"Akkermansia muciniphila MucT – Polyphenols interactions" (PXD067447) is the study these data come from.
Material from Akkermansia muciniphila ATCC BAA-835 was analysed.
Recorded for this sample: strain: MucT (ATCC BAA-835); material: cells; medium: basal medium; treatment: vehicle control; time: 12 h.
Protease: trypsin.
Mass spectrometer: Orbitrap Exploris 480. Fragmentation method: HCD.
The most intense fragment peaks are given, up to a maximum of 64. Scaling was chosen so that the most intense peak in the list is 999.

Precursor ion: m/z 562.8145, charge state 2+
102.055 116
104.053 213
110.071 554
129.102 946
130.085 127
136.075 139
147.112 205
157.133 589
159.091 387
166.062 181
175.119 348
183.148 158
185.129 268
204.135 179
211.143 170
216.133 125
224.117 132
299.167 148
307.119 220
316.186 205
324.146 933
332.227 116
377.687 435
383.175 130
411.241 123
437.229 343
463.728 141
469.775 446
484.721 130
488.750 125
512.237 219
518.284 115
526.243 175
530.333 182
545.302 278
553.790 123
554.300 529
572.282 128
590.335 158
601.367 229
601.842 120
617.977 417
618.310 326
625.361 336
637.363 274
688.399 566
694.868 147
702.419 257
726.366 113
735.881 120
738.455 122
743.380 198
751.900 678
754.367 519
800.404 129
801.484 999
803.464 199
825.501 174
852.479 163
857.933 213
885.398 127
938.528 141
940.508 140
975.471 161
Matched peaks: 147.112 y1 +K, 204.135 y2 +G, 332.227 y3 +K, 688.399 y7, 801.484 y8 +L, 469.775 y9(2+) +H, 324.146 b2 +WH, 437.229 b3 +L, 129.102 y1-H2O, 130.085 y1-NH3, 554.300 precursor-NH3(2+), 102.055 E immonium, 110.071 H immonium, 159.091 W immonium
Call: WHLGLGEKGK
Confidence: secure
Modifications: none | Calculated mass: 1123.6138 Da | Precursor error: +0.6 ppm | Share of listed intensity explained: 38% | Bonds covered: 6 of 9 | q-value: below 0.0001 | Protein match: Sulfatase (Amuc_0121, B2ULS2) | Location: 132-141 | Organism: Akkermansia muciniphila | Residues the ladder does not order: G4-E7
Likely interfering peptide: MRHSLEMTTAIQAAK/3 at m/z 563.29, with 512.237 b4, 530.333 y5, 601.367 y6, 702.419 y7, 754.367 b6, 803.464 y8